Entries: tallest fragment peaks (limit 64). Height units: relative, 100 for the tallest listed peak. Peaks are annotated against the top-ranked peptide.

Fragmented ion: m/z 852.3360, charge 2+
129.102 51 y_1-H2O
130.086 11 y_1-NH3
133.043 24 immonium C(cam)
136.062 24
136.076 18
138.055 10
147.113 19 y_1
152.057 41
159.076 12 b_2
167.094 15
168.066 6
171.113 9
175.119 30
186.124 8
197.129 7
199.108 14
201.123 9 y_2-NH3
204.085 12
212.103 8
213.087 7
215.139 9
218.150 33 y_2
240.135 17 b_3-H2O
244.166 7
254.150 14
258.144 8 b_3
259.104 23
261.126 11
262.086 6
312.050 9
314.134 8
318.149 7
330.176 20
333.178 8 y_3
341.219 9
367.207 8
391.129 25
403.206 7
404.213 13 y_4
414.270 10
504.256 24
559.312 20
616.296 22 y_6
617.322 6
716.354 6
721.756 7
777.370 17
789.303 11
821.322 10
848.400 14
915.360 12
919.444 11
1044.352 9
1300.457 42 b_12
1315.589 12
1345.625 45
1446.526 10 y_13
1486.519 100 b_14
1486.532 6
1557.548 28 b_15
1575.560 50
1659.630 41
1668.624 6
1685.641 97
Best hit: GTVC(+57.02)AANDFNPDADAK and a calcium ion in place of two protons (+37.947 Da), position not fixed by the fragments
Match confidence: 40%
Alternatives: something unlisted (60%)
Observed mass: 1702.657 Da

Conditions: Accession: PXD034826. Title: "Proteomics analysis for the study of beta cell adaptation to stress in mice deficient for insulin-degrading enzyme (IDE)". Taxon: Mus musculus. The study asks how deficiency of insulin-degrading enzyme (IDE) affects protein homeostasis and the unfolded protein response in pancreatic beta cells. Islets from three IDE knockout and three wild-type non-obese diabetic (NOD) mice were compared by label-free proteomics, each sample injected three times. Sample details: strain: NOD; material: pancreatic islets. Cleavage enzyme: trypsin. MS instrument: timsTOF. Note that fragments of known charge are reported as if singly charged.